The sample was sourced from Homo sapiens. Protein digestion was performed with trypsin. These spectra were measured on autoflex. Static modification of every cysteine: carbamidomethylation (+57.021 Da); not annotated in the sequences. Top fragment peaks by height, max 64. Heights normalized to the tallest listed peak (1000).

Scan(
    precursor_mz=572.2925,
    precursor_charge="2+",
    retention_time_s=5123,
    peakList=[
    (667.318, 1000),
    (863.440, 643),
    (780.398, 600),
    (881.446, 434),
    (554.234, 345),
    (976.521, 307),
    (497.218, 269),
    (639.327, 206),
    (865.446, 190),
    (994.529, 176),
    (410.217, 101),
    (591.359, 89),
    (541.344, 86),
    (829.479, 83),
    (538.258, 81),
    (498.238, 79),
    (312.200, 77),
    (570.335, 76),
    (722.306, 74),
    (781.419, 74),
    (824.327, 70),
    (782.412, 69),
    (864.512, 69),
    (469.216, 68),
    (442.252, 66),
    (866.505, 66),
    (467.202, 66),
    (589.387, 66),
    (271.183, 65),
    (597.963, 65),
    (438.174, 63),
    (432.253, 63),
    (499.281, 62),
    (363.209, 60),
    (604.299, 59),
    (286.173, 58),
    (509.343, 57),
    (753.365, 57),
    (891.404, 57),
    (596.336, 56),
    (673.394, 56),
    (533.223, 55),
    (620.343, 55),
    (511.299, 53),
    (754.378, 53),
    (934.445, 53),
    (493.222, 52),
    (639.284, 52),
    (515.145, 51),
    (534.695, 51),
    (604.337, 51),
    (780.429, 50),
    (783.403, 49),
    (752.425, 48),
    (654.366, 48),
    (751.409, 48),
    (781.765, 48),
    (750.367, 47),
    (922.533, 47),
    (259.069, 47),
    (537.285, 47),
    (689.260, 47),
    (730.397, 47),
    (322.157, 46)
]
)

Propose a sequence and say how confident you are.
{"DLMHGLITLM": 0.99}

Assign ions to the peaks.
b(6): 667.32
b(8)-18: 863.44
b(7): 780.40
b(8): 881.45
b(5): 554.23
b(9)-18: 976.52
b(4): 497.22
a(6): 639.33
b(9): 994.53
a(4): 469.22

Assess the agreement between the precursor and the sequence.
The m/z calculates to 572.2987, so the error is -10.8 ppm.

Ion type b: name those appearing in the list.
b4, b5, b6, b7, b8 and b9.

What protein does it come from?
Cytoskeleton-associated protein 5 (CKAP5, Q14008), residues 1641 to 1650.

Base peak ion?
Peak m/z 667.318 -> b(6): the first 6 residues (DLMHGL), charge 1+.